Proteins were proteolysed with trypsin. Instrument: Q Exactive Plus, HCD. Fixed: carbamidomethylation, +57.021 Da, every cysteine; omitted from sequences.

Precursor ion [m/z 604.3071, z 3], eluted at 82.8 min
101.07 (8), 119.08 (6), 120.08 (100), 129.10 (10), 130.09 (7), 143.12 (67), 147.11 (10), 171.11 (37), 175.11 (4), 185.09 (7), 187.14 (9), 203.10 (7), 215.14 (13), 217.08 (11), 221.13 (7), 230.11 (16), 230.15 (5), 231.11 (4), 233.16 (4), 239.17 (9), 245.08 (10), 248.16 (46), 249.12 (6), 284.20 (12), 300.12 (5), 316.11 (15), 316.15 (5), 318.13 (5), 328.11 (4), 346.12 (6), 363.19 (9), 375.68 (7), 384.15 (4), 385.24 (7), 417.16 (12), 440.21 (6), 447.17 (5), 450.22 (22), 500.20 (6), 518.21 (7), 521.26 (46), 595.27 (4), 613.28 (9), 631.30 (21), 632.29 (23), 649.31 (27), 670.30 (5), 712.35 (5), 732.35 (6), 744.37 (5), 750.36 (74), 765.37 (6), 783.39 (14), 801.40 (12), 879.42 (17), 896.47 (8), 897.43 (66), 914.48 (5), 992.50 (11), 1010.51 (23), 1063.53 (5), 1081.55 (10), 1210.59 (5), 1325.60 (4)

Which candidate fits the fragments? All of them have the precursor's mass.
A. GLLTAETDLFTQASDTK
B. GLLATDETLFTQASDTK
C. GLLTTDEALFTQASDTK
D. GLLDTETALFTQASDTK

Option: C; peptide: GLLTTDEALFTQASDTK.

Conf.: 99%
Identified fragments: immonium F = 120.08, y7 = 750.36, a2 = 143.12, y8 = 897.43, y5 = 521.26, y2 = 248.16, b2 = 171.11, y6 = 649.31, y9 = 1010.51, y6-NH3 = 632.29, y4 = 450.22, y6-H2O = 631.30, y8-H2O = 879.42, internal-TQ = 230.11, internal-DEA = 316.11, b8-H2O = 783.39, internal-LT = 215.14, b3 = 284.20, internal-TDEA = 417.16, b8 = 801.40, y9-H2O = 992.50, internal-TD = 217.08, internal-DE = 245.08, y10 = 1081.55, y1-H2O = 129.10, y1 = 147.11, internal-LT-CO = 187.14, y3 = 363.19, b9-H2O = 896.47, immonium Q = 101.07, internal-TT-H2O = 185.09, y1-NH3 = 130.09, b4 = 385.24, internal-FT-CO = 221.13, y7 2+ = 375.68, internal-TT = 203.10, internal-FT = 249.12, internal-TDE = 346.12, y8-H2O 2+ = 440.21, y7-H2O = 732.35, y6-H2O 2+ = 316.15, y11 = 1210.59, y10-H2O = 1063.53, internal-TTD-H2O = 300.12, internal-TTDE = 447.17, y2-H2O = 230.15, internal-TTD = 318.13, b9 = 914.48, b7-H2O = 712.35, internal-TT-CO = 175.11, internal-TDE-H2O = 328.11, internal-FT-H2O = 231.11